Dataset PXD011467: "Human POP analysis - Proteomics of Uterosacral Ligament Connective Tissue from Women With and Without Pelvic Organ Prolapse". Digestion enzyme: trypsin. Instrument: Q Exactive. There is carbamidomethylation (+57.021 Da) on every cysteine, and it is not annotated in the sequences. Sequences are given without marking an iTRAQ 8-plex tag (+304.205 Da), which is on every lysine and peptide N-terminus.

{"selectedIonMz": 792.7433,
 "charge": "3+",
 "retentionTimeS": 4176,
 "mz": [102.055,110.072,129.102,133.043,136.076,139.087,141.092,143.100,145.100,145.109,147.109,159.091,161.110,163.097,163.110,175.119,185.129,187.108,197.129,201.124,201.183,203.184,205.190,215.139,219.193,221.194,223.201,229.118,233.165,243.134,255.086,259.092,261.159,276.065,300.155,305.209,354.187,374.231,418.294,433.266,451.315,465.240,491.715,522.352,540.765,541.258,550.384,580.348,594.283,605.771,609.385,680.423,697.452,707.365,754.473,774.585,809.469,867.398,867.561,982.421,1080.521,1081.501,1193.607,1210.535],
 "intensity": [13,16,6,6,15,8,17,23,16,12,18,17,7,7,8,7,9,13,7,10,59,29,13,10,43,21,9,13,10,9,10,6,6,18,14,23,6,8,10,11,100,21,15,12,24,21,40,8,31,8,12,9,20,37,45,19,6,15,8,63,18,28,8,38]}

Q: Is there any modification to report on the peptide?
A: No, none.

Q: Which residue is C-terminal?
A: Lysine, K.

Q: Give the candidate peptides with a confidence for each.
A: CELCDVELADLGFVK
Match confidence: 90%

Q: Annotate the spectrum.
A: 102.055: E immonium, 133.043: C(cam) immonium, 300.155: internal LAD, 305.209: intact tag, 451.315: y1, 465.240: b1, 550.384: y2, 594.283: b2, 680.423: y3-NH3, 697.452: y3, 707.365: b3, 754.473: y4, 867.398: b4, 867.561: y5, 982.421: b5, 1081.501: b6, 1210.535: b7

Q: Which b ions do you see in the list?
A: b1, b2, b3, b4, b5, b6 and b7.

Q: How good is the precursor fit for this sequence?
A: Using the theoretical m/z of 792.7515, one obtains an error of -10.3 ppm.

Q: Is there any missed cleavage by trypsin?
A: There are none.